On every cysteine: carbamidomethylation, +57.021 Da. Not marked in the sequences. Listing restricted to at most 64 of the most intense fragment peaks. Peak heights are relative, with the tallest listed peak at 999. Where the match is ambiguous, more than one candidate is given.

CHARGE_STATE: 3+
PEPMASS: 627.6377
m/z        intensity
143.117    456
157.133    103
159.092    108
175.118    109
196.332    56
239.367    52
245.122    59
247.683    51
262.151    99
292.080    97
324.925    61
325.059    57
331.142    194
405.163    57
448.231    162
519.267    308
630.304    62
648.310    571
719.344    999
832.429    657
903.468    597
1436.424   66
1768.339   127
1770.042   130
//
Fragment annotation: y1 +R at 175.118; y2 +S at 262.151; y3 +W at 448.231; y4 +A at 519.267; y5 +E at 648.310; y6 +A at 719.344; y7 +I at 832.429; y8 +A at 903.468; b3 +AVC at 331.142; y2-NH3 at 245.122; y5-H2O at 630.304; a2 at 143.117; CM internal at 292.080; CML internal at 405.163; imm W at 159.092
Suggested sequence: AVCMLSNTTAIAEAWSR 99%
Elemental formula: C79H129N23O26S2
Bond coverage: 9 of 16
Measured neutral mass: 1879.891 Da
Residues the ladder does not order: A1-C3, M4-T9

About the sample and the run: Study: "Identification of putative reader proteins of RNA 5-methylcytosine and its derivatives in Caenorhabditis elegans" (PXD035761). The biological source of the sample is Caenorhabditis elegans. Sample details: material: whole worm lysate, RNA bait pulldown; time: gravid adult; medium: NGM plates with E. coli HB101. Proteins were proteolysed with trypsin. The instrument was Q Exactive. The software merged each recognised isotope cluster into one peak at charge 1.